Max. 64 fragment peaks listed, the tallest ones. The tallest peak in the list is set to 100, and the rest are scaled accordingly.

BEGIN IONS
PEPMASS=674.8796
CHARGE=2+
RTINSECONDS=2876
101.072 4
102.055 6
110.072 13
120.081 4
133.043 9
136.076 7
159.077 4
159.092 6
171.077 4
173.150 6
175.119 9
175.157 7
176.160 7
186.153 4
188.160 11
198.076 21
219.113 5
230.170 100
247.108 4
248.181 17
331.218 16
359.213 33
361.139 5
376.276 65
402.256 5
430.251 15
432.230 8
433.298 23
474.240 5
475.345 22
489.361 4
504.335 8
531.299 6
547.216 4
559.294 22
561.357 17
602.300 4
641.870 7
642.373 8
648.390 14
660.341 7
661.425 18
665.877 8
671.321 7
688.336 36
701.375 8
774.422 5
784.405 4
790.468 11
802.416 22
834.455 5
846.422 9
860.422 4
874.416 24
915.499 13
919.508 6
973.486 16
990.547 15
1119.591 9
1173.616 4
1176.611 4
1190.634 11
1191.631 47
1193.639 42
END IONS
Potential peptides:
1. (tmt)-EAEEWVK(tmt) 0.99
PTMs: a TMT 6/10/11-plex tag on the N-terminus and a TMT 6/10/11-plex tag on K7
Calculated mass: 1347.7440 Da
Precursor mass error: +0.5 ppm
Share of listed intensity explained: 51%
Cleavages seen: 6 of 6
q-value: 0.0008
From protein: Src kinase-associated phosphoprotein 2 (SKAP2, I3J4C6)
Protein positions: 190-196
Precursor neutral mass: 1347.745 Da
Peak labels:
230.17,tag ion
376.28,y1
688.34,b4
359.21,b1
874.42,b5
475.35,y2
559.29,b3
661.43,y3
331.22,a1
973.49,b6
990.55,y6
430.25,b2
790.47,y4
846.42,a5
665.88,prec-H2O^2+
660.34,a4
919.51,y5
102.06,E immonium
531.30,a3
159.09,W immonium
402.26,a2

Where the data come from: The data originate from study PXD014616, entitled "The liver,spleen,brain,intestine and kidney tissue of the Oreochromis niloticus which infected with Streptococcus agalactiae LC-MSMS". Sample source (organism): Oreochromis niloticus niloticus. Experimental condition: fraction: 5. Protein digestion was performed with trypsin. Fragmentation was carried out by HCD, with Q Exactive as the instrument.